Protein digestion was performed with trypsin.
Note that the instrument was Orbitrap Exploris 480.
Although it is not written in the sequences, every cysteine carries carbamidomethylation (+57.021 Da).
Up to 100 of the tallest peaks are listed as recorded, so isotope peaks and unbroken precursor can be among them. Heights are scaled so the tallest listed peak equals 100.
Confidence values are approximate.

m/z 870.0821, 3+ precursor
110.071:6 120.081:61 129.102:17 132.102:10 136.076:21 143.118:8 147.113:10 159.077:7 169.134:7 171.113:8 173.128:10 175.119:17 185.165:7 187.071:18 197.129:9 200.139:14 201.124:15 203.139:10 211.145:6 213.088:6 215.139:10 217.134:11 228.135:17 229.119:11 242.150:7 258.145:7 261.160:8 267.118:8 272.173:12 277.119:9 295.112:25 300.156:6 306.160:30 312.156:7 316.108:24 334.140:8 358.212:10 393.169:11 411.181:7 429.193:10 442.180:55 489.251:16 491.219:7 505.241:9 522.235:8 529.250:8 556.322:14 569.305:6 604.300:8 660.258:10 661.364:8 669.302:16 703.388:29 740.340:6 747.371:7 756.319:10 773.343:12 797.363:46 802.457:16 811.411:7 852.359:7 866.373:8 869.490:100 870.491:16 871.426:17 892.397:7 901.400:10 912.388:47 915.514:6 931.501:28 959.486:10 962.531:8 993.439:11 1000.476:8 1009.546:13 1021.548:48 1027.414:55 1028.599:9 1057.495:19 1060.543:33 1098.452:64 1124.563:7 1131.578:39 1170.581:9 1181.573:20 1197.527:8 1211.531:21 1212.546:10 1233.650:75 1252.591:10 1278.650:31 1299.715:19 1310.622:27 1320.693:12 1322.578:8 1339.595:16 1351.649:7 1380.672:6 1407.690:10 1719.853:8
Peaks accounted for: 175.12 y1 +R, 306.16 y2 +M, 522.24 y4 +TD, 669.30 y5 +F, 740.34 y6 +A, 797.36 y7 +G, 912.39 y8 +N[+0.9840], 1027.41 y9 +D, 1098.45 y10 +A, 1211.53 y11 +L, 1339.60 y12 +Q, 660.26 b7, 773.34 b8 +I, 901.40 b9 +Q, 1000.48 b10 +V, 1057.50 b11 +G, 1170.58 b12 +L, 1322.58 y12-NH3, 756.32 b8-NH3, 1380.67 b14-NH3, 300.16 int(LAD), 120.08 imm. F
Top hit: NSDSANAIQVGLVQLADN[+0.9840]GAFTDMR (confidence 99%)
Mods: deamidation on N18 | Precursor error: +0.4 ppm | Matched intensity: 29% | Backbone bonds with an ion: 17 of 24 | Residues the ladder does not order: N1-A7, T22-D23